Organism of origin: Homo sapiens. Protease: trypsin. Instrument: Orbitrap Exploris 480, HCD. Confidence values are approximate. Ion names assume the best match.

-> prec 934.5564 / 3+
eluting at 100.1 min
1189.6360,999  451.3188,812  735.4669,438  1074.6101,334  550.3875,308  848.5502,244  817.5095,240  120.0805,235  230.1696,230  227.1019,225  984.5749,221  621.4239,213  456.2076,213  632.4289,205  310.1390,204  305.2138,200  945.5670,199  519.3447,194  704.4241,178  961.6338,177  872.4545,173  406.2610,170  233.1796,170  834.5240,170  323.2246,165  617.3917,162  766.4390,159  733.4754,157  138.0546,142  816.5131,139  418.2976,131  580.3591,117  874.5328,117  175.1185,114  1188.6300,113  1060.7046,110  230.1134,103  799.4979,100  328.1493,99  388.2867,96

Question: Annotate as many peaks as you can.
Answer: 451.32 = y1; 580.36 = y2; 766.44 = y3; 984.57 = y11²⁺; 406.26 = b1; 519.34 = b2; 632.43 = b3; 733.48 = b4; 834.52 = b5; 816.51 = b5-H2O; 120.08 = F immonium; 305.21 = intact tag

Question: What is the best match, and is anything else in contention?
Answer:
1. [TMTpro]-TIITTPPLK[TMTpro]DFSLWEK[TMTpro]: very strong, 99%

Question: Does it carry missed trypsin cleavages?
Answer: 1, on the C-terminal side of K9.